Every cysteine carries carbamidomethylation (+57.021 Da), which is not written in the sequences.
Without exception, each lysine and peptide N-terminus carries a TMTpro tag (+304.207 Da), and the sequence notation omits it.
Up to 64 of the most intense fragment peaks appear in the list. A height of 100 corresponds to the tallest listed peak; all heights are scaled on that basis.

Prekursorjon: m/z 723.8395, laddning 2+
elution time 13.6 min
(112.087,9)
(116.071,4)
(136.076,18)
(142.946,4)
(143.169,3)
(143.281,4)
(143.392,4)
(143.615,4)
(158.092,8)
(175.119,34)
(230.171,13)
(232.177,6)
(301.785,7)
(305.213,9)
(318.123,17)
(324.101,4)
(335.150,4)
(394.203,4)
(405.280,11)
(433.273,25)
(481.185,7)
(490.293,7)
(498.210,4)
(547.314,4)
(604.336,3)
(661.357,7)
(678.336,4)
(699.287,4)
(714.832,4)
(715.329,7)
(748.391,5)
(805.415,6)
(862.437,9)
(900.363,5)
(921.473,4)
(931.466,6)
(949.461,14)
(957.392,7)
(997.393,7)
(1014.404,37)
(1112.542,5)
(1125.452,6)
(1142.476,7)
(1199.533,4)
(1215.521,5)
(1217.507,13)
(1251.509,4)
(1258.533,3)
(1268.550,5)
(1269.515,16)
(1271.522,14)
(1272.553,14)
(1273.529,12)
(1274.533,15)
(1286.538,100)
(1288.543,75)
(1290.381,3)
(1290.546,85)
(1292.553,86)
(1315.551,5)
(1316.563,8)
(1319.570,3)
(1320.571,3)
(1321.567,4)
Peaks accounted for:
y1 +R 175.119
y2 +C 335.150
y3 +Y 498.210
y6 +GGS 699.287
y9 +GGS 900.363
y10 +G 957.392
y11 +G 1014.404
b1 +Q 433.273
b2 +G 490.293
b3 +G 547.314
b4 +G 604.336
b5 +G 661.357
b6 +S 748.391
b7 +G 805.415
b8 +G 862.437
b9 +S 949.461
b10 +Y 1112.542
b11 +C 1272.553
y1-NH3 158.092
y2-NH3 318.123
y3-NH3 481.185
y11-NH3 997.393
b9-H2O 931.466
a1 405.280
a9 921.473
precursor-H2O++ 714.832
precursor-NH3++ 715.329
imm(R-NH3) 112.087
imm(Y) 136.076
tag ion 305.213
Suggested sequence: QGGGGSGGSYCR
Probability correct: 0.99
Error: +0.2 ppm | Observed mass: 1445.664 Da | Order not shown by the fragments: none

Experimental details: The specimen is from Arabidopsis thaliana. Sample details: material: seedlings; medium: MS solid medium. Protease: trypsin. Instrument = Q Exactive HF; fragmentation = HCD.